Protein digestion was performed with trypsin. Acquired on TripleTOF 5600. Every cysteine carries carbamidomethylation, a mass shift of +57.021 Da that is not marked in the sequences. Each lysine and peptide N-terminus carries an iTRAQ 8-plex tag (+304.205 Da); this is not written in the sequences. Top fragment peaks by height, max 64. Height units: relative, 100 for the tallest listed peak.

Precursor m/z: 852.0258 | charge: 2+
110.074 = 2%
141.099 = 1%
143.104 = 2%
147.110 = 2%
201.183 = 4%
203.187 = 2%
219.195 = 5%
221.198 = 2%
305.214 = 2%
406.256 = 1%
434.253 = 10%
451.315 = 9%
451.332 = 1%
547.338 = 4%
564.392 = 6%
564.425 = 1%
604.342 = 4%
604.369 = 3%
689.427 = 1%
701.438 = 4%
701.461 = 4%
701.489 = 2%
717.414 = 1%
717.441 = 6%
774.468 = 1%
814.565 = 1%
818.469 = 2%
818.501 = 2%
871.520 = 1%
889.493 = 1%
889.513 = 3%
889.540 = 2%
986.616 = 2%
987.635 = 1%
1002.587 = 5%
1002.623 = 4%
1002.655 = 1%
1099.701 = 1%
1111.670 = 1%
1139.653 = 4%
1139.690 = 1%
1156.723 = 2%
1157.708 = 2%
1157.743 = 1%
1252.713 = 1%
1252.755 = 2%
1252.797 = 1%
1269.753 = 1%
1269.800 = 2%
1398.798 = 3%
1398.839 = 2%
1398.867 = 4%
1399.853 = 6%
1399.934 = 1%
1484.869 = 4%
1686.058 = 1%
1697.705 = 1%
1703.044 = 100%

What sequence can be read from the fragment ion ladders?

The neutral mass is 1702.037 Da for the 2+ precursor at m/z 852.0258.

y ladder as read from the C-terminus, with water plus a proton (19.018) as the base:
y1 451.315: +432.297 = K(+304.21)
y2 564.392: +113.077 = L/I
y3 701.461: +137.069 = H
y 986.616: +285.155 = a gap that fits E + R, or V + W (order open)
y 1099.701: +113.085 = L/I
y 1156.723: +57.022 = G
y 1269.800: +113.077 = L/I
The whole peptide (MH+) lies 433.24 above the last y ion, matching E with the terminal +304.21

Take a proton (1.007) as the start and read the b series from the N-terminus:
b1 434.253: +433.246 = E with the terminal +304.21
b2 547.338: +113.085 = L/I
b3 604.369: +57.031 = G
b4 717.441: +113.072 = L/I
b5 818.501: +101.060 = T
b6 889.540: +71.039 = A
b7 1002.623: +113.083 = L/I
b8 1139.690: +137.067 = H
b9 1252.755: +113.065 = L/I
Subtracting water and the last b ion from MH+: 432.28 = K(+304.21)

The peptide matched here is ELGITALHIK; its mass is calculated as 1702.060 Da. The steps do not tell L from I, so the letters chosen there are not shown by the ladders.

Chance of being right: 99%
Assignments:
mz,ion
110.074,immonium H
406.256,a1
434.253,b1
451.315,y1
547.338,b2
564.392,y2
604.369,b3
701.461,y3
717.441,b4
818.501,b5
871.520,b6-H2O
889.540,b6
986.616,y6
1002.623,b7
1099.701,y7
1111.670,a8
1139.690,b8
1156.723,y8
1252.755,b9
1252.797,y9-NH3
1269.800,y9